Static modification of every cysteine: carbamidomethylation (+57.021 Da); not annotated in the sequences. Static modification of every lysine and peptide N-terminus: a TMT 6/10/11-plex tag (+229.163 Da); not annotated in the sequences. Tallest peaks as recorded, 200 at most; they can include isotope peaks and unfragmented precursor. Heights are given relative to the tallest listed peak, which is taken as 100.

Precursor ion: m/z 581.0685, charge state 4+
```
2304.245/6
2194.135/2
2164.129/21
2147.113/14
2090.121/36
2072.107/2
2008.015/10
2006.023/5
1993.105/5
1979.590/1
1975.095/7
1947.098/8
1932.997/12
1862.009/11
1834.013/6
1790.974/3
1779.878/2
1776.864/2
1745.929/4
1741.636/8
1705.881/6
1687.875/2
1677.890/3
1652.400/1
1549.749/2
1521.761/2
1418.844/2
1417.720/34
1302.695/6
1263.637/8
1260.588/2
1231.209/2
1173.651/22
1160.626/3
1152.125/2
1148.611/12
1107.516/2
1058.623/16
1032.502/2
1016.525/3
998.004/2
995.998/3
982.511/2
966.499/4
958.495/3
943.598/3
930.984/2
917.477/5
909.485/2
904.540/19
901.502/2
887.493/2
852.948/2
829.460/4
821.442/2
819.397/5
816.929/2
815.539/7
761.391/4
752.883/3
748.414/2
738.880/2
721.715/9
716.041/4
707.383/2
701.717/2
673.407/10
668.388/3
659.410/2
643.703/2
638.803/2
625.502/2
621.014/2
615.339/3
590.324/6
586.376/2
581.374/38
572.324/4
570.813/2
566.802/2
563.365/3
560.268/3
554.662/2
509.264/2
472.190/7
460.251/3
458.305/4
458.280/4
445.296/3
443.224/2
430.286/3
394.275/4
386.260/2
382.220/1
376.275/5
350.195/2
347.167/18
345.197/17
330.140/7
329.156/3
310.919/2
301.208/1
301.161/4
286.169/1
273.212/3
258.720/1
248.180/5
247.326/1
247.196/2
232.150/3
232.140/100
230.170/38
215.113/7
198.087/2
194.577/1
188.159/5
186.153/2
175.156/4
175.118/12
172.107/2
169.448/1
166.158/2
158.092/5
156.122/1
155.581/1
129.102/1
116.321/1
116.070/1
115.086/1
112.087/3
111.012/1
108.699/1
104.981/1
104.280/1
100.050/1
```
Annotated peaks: 175.12 y1, 232.14 y2, 347.17 y3, 460.25 y4, 904.54 y6, 1148.61 y8, 1263.64 y9, 345.20 b1, 458.28 b2, 815.54 b3, 943.60 b4, 1058.62 b5, 1173.65 b6, 1302.70 b7, 1417.72 b8, 752.88 b9²⁺, 1862.01 b10, 1975.10 b11, 2090.12 b12, 158.09 y1-NH3, 215.11 y2-NH3, 329.16 y3-H2O, 330.14 y3-NH3, 443.22 y4-NH3, 2072.11 b12-H2O, 430.29 a2, 1834.01 a10, 1947.10 a11, 445.30 int(SK), 586.38 int(KIN(deam)), 673.41 int(DSKI), 112.09 imm. R-NH3, 230.17 intact tag
Assignment: DLKQDDEDSKIN(deam)GR (0.99)
Monoisotopic mass: 2320.2479 Da
Intensity explained: 55%
Bonds covered: 13 of 13
Species: Mus musculus

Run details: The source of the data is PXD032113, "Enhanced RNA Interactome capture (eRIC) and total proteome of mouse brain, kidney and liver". The sample under study is from Mus musculus. Proteins were cut into peptides with trypsin. The instrument in this experiment was Orbitrap Fusion Lumos.